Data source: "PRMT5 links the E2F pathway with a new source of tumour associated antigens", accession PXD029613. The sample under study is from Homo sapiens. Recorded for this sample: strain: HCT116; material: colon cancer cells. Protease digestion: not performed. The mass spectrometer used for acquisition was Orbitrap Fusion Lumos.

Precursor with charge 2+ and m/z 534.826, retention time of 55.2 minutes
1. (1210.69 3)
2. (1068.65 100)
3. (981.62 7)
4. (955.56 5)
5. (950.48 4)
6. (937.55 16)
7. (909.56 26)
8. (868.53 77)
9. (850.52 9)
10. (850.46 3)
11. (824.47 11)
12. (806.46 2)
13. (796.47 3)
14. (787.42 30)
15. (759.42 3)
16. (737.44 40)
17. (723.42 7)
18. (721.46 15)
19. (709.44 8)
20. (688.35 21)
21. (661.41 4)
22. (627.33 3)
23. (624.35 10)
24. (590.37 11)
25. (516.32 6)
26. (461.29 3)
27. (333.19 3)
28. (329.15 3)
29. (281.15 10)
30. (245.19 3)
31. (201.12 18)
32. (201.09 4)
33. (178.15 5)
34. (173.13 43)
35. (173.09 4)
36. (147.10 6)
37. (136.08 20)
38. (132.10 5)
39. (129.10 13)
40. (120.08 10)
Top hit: SLFGKKYIL - 99%
Calculated monoisotopic mass: 1067.6379 Da
Explained intensity: 64%
Bond coverage: 6 of 8
Order not fixed by the main ion series: G4-K6
Identified fragments:
132.10 y1+ +L
245.19 y2+ +I
721.46 y6+
868.53 y7+ +F
981.62 y8+ +L
201.12 b2+ +SL
661.41 b6+
824.47 b7+ +Y
937.55 b8+ +I
806.46 b7-H2O+
173.13 a2+
796.47 a7+
909.56 a8+
1068.65 prec+
333.19 int. FGK
461.29 int. FGKK
120.08 Imm-F
136.08 Imm-Y